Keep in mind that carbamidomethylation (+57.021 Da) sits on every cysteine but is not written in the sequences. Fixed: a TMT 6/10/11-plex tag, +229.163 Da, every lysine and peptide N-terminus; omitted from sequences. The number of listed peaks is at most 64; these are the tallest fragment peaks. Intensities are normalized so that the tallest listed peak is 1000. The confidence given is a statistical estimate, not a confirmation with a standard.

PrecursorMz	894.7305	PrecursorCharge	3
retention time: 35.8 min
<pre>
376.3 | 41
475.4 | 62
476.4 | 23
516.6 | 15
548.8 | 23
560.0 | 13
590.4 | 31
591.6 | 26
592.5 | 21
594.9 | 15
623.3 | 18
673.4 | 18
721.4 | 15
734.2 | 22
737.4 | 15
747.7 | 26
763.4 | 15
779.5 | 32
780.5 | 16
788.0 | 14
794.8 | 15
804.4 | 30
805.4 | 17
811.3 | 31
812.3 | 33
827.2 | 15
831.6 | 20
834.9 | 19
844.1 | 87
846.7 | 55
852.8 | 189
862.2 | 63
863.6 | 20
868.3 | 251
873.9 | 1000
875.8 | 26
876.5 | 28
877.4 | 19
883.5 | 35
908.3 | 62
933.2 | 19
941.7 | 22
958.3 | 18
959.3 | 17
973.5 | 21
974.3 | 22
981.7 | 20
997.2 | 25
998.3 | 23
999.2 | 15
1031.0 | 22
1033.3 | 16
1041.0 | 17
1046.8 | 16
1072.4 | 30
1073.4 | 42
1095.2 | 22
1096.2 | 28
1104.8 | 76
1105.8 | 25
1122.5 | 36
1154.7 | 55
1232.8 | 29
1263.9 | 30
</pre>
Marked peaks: {"y1+": 376.3, "y2+": 475.4, "y3+": 590.4, "y5+": 868.3, "b5+": 811.3, "b11++": 779.5, "b14++": 973.5, "y2+ M+1": 476.4}
Suggested sequence: TYEGMM(ox)HSSCQQEMM(ox)DVK (0.40) or TYEGM(ox)MHSSCQQEMM(ox)DVK (0.25) or TYEGMM(ox)HSSCQQEM(ox)MDVK (0.20) or TYEGM(ox)MHSSCQQEM(ox)MDVK (0.15)
Source protein: Acyl-protein thioesterase 1 (LYPLA1, O75608) | Position in protein: 202-219

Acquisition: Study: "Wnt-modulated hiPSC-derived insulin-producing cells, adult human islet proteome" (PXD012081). The biological source of the sample is Homo sapiens. Conditions of this sample: run type: fraction series; material: hiPSC-derived pancreatic endocrine cells and adult pancreatic islets (mixed in TMT pool); extract: basic pH reversed-phase peptide fraction. Enzymatic digestion was performed using trypsin. The instrument was Orbitrap Fusion, and the fragmentation method was CID. The fragment scans are low resolution (about ±0.5 m/z).